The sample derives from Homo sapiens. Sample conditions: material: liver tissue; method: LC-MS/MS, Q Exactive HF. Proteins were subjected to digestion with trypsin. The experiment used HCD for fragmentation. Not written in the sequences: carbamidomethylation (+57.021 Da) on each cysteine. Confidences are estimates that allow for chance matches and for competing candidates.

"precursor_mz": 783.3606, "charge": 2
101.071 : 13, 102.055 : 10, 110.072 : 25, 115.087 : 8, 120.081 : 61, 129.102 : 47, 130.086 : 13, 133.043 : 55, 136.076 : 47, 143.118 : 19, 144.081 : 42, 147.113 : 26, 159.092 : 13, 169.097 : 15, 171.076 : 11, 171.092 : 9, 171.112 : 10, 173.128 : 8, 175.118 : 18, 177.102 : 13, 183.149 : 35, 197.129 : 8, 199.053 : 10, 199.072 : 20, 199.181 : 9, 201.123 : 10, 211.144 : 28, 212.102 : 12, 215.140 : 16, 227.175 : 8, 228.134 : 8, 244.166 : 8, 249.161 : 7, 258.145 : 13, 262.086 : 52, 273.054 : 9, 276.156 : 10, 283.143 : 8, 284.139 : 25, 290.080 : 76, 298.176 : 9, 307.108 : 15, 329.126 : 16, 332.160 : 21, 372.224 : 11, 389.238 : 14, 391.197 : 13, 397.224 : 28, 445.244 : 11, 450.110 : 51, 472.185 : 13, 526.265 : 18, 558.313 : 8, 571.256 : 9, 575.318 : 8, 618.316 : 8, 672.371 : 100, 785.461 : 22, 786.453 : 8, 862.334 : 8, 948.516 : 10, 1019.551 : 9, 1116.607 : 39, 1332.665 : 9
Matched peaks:
102.055: Imm-E
129.102: y1-18
130.086: y1-17
133.043: a1
136.076: Imm-Y
147.113: y1
159.092: Imm-W
169.097: internal-PA
183.149: internal-LP-28
211.144: internal-LP
258.145: y2-18
262.086: a2
276.156: y2
284.139: internal-PW
290.080: b2
329.126: internal-CPA
332.160: internal-PAY
389.238: y3
397.224: internal-LPW
445.244: internal-PAYL
450.110: b3
526.265: internal-PWLE
575.318: y4
672.371: y5
785.461: y6
948.516: y7
1019.551: y8
1116.607: y9
Best candidate: CECPAYLPWLEK [99%]
Mods: only the fixed ones
Elemental formula: C71H104N16O20S2
Mass error: +0.8 ppm
Explained intensity: 63%
Organism: Homo sapiens
Residues whose order the peaks leave open: C1-E2